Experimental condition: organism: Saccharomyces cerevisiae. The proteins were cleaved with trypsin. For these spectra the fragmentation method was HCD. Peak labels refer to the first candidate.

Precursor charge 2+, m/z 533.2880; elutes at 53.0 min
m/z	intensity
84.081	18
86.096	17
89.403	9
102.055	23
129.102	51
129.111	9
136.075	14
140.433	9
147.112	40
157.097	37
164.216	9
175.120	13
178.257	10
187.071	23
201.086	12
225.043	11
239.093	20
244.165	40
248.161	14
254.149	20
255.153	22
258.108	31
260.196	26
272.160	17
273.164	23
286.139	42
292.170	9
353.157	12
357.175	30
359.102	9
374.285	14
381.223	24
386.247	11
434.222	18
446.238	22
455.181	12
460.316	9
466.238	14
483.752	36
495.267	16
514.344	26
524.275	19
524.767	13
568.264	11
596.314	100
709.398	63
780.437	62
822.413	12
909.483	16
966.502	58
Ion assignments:
y1 +K: 147.11
y2 +P: 244.17
y3 +H: 381.22
y4 +N: 495.27
y5 +T: 596.31
y6 +I: 709.40
y7 +A: 780.44
y8 +E: 909.48
y9 +G: 966.50
y9²⁺: 483.75
b2 +VG: 157.10
b3 +E: 286.14
b4 +A: 357.18
b8: 822.41
y8-H2O²⁺: 446.24
a2: 129.10
GE internal: 187.07
EA internal: 201.09
GEA internal: 258.11
TNH internal: 353.16
ITNH internal: 466.24
K-NH3 immonium: 84.08
L/I immonium: 86.10
E immonium: 102.06
Candidate sequences:
#1 VGEAITNHPK [99%]
Molecular formula: C46H76N14O15 | Theoretical neutral mass: 1064.5615 Da | Intensity explained: 68% | Precursor neutral mass: 1064.561 Da | Termini: one end was not made by the enzyme